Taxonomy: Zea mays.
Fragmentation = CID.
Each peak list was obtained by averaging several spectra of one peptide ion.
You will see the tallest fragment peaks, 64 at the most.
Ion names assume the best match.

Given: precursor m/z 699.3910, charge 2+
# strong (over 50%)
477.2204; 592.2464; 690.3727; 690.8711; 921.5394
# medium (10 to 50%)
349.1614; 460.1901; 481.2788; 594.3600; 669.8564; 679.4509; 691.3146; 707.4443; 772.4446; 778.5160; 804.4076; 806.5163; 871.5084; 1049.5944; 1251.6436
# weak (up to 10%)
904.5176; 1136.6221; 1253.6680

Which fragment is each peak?
- 690.87: p-NH3++
- 921.54: b8
- 477.22: y4
- 592.25: y5
- 690.37: p-H2O++
- 707.44: b6
- 806.52: b7
- 1049.59: b9
- 691.31: y6
- 349.16: y3
- 460.19: y4-NH3
- 778.52: a7
- 594.36: b5
- 481.28: b4
- 679.45: a6
- 1251.64: b11
- 804.41: y7
- 1136.62: b10
- 904.52: b8-NH3

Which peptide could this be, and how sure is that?
RPQVLLVDQSDK (very high, 99%)

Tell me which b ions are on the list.
b4, b5, b6, b7, b8, b9, b10 and b11.